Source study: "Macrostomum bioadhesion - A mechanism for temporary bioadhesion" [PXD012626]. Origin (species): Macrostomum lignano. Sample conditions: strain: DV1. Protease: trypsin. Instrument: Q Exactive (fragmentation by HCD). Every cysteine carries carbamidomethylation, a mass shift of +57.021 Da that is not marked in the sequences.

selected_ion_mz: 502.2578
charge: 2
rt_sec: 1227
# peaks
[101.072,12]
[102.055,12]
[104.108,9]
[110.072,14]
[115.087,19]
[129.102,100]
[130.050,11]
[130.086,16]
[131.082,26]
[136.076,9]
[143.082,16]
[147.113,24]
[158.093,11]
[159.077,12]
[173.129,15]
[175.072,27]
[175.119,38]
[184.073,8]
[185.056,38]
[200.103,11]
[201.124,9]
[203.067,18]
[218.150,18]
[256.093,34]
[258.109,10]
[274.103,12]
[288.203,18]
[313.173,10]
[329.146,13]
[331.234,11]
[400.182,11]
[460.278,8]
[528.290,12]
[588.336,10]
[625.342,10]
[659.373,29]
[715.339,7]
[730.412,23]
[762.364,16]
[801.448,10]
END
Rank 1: DSAAAQEIAK [99%]
PTMs: none | Calculated mass: 1002.4982 Da | Precursor error: +2.8 ppm | Explained intensity: 61% | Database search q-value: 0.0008
Assigned peaks: 101.072 imm Q, 102.055 imm E, 129.102 y1-H2O+, 130.086 y1-NH3+, 147.113 y1+, 175.072 a2+, 185.056 b2-H2O+, 201.124 y2-NH3+, 203.067 b2+, 218.150 y2+, 256.093 b3-H2O+, 274.103 b3+, 329.146 int AQE, 331.234 y3+, 400.182 int AAQE, 460.278 y4+, 588.336 y5+, 659.373 y6+, 730.412 y7+, 801.448 y8+